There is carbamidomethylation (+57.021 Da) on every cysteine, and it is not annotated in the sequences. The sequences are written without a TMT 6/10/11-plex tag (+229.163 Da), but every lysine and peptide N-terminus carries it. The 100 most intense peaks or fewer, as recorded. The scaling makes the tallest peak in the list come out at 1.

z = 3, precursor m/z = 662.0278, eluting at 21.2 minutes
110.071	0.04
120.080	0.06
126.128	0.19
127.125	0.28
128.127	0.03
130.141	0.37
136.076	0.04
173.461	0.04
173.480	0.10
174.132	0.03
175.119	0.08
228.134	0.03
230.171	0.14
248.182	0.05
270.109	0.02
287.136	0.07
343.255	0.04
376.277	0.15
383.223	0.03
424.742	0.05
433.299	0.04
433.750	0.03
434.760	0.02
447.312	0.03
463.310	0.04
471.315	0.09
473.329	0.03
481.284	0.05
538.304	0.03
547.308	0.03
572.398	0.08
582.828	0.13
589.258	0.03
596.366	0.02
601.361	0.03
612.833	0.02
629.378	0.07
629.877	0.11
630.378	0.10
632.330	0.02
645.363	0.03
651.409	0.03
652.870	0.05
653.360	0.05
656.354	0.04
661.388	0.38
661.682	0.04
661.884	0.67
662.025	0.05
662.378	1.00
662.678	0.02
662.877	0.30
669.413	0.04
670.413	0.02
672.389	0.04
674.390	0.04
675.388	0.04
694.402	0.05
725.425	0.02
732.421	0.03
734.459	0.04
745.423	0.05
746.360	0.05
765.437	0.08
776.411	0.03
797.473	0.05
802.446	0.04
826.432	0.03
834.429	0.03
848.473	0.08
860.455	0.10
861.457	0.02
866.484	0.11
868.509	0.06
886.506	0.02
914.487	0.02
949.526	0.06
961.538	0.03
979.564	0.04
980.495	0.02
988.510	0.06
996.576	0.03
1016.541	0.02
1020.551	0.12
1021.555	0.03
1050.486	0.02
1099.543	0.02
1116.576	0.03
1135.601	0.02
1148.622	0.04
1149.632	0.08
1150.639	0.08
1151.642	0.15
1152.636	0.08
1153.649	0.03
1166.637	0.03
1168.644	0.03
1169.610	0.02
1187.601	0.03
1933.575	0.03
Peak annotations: 126.128 tag reporter, 127.125 tag reporter, 128.127 tag reporter, 130.141 tag reporter, 175.119 y1, 230.171 tag ion, 343.255 b1, 471.315 b2, 651.409 b4-H2O, 656.354 prec-NH3^3, 662.025 prec^3, 669.413 b4, 670.413 b4+i, 674.390 y6, 745.423 y7, 797.473 b5, 860.455 y8, 861.457 y8+i, 868.509 b6, 979.564 b7-NH3, 988.510 y9, 996.576 b7, 1099.543 y10-NH3, 1116.576 y10, 1169.610 y11-H2O, 1187.601 y11
Candidate: LQPTQAQQDAASELVR [high]
Mods: only the fixed ones; Molecular formula: C81[13C]4H143N24[15N]O29; Calculated monoisotopic mass: 1983.0588 Da; Error: +1.4 ppm; Bonds covered: 10 of 15; From protein: Uncharacterized protein (CHLRE_10g423800v5, A8ICD8); Protein positions: 707-722; Measured neutral mass: 1983.062 Da; Residues the ladder does not order: P3-T4, A11-V15

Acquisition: Organism: Chlamydomonas reinhardtii. Conditions of this sample: material: extracellular vesicles from culture medium. Protease: trypsin. Note that the data were acquired on Orbitrap Fusion with HCD fragmentation.